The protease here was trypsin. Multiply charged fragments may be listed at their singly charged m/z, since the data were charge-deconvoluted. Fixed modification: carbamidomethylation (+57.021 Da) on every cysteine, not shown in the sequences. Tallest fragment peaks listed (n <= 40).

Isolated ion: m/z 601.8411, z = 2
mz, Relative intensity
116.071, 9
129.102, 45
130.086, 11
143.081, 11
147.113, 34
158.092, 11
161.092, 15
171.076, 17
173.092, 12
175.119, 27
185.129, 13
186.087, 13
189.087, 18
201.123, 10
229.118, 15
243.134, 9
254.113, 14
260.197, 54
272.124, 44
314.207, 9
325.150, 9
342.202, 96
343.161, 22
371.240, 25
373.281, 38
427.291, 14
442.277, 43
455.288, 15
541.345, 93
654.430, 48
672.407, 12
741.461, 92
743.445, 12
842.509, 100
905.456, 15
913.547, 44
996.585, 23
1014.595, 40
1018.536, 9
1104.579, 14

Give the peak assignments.
158.092 y(1)-NH3, 161.092 a(2), 171.076 b(2)-H2O, 173.092 int. TA, 175.119 y(1), 189.087 b(2), 201.123 int. SI, 272.124 b(3)-H2O, 343.161 b(4)-H2O, 371.240 y(3), 442.277 y(4), 541.345 y(5), 654.430 y(6), 741.461 y(7), 842.509 y(8), 913.547 y(9), 996.585 y(10)-H2O, 1014.595 y(10)

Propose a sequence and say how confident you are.
- STTATSIVAPVR (confident)

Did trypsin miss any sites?
No.

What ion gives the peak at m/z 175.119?
Assignment for m/z 175.119: y(1), i.e. the last residue (R), charge 1+.

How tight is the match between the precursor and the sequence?
Expected m/z 601.8406; deviation +0.8 ppm.

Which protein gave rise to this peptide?
Protein argonaute 16 (LOC104220088, A0A1U7VS63, Nicotiana sylvestris), residues 839 to 850; number of other genes with the same peptide: 2.